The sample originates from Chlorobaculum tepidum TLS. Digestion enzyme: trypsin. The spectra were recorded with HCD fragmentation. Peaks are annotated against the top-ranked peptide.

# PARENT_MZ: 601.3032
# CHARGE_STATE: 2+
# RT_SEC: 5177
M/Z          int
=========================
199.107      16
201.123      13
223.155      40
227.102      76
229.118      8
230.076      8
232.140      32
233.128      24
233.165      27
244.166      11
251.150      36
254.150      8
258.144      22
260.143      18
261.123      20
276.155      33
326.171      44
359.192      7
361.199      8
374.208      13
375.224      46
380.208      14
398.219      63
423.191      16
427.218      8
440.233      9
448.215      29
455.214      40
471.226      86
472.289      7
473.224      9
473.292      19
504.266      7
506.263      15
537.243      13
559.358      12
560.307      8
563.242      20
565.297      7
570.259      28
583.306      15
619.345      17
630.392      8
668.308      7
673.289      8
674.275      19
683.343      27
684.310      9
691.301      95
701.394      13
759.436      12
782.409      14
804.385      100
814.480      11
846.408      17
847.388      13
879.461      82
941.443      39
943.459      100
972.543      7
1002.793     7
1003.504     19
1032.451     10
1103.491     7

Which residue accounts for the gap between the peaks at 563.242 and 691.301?
For a gap of 128.059, the match is glutamine (Q), with residue mass 128.059.

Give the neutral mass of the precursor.
The calculation (m/z − 1.00728) × 2 returns 1200.592 Da.

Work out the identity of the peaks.
* 232.140 = y2
* 233.165 = a2
* 380.208 = b3-H2O
* 398.219 = b3
* 448.215 = y4
* 471.226 = y8^2
* 563.242 = y5
* 673.289 = y6-H2O
* 674.275 = y6-NH3
* 691.301 = y6
* 804.385 = y7
* 941.443 = y8

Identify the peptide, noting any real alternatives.
FLHIQDSEGR (prob. 0.99)

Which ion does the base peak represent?
The peak at m/z 804.385 comes from y7, that is, the last 7 residues (IQDSEGR), charge 1+.